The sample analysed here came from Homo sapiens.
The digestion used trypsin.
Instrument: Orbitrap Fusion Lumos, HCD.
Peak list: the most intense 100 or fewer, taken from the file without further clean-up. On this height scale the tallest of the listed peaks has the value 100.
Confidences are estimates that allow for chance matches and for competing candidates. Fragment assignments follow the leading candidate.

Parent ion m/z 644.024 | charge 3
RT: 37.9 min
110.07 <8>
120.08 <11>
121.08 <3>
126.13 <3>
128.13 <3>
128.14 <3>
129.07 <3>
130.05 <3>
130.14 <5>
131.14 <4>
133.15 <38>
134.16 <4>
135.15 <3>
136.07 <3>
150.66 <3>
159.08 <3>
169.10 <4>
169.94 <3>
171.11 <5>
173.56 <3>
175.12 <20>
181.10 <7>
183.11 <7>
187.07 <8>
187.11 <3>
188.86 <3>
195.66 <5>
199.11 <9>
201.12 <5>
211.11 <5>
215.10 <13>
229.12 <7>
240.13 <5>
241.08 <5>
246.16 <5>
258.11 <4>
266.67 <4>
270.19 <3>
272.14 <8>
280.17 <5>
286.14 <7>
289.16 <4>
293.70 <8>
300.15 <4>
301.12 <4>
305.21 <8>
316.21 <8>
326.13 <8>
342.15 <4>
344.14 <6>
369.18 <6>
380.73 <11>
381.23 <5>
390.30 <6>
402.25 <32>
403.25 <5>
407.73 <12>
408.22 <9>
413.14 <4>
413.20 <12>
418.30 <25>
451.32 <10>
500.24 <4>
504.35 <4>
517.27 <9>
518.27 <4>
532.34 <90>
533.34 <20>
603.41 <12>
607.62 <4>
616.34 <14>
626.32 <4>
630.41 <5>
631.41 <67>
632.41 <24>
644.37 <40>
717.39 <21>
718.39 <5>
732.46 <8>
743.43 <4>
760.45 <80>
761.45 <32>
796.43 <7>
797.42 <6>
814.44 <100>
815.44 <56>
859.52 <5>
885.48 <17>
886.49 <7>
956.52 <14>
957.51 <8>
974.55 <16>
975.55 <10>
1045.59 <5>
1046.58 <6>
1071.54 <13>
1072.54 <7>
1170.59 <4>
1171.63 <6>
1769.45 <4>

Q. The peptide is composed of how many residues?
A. Residue count: 15.

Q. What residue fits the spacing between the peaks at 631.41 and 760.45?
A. Gap 129.04: glutamate (E), residue mass 129.04.

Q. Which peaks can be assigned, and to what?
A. {"175.12": "y1", "289.16": "y2", "402.25": "y3", "517.27": "y4", "616.34": "y5", "717.39": "y6", "814.44": "y7", "407.73": "y7^2+", "885.48": "y8", "956.52": "y9", "1071.54": "y10", "1170.59": "y11", "418.30": "b1", "532.34": "b2", "631.41": "b3", "760.45": "b4", "859.52": "b5", "974.55": "b6", "1045.59": "b7", "272.14": "y2-NH3", "500.24": "y4-NH3", "796.43": "y7-H2O", "743.43": "b4-NH3", "390.30": "a1", "504.35": "a2", "603.41": "a3", "732.46": "a4", "159.08": "int. DA-CO", "169.10": "int. AP", "171.11": "int. PT-CO", "181.10": "int. PT-H2O", "183.11": "int. TV-H2O", "187.07": "int. DA", "187.11": "int. VD-CO", "199.11": "int. PT", "201.12": "int. TV", "211.11": "int. VE-H2O", "215.10": "int. VD", "229.12": "int. VE", "240.13": "int. AAP", "258.11": "int. DAA", "286.14": "int. VDA", "326.13": "int. EVD-H2O", "344.14": "int. EVD", "413.20": "int. PTVD", "305.21": "whole tag", "126.13": "reporter", "128.13": "reporter", "128.14": "reporter", "130.14": "reporter", "131.14": "reporter", "133.15": "reporter", "134.16": "reporter", "135.15": "reporter", "403.25": "y3 13C", "408.22": "y7^2+ 13C", "518.27": "y4 13C", "533.34": "b2 13C", "632.41": "b3 13C", "718.39": "y6 13C", "761.45": "b4 13C", "815.44": "y7 13C", "886.49": "y8 13C", "957.51": "y9 13C", "975.55": "b6 13C", "1072.54": "y10 13C"}

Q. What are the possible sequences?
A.
#1 [TMTpro]-LNVEVDAAPTVDLNR (firm)

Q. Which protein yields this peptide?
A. Keratin, type I cuticular Ha1 (KRT31, Q15323), residues 209 to 223.

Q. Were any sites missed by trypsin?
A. Missed cleavages: none.

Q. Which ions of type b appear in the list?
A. b1, b2, b3, b4, b5, b6 and b7.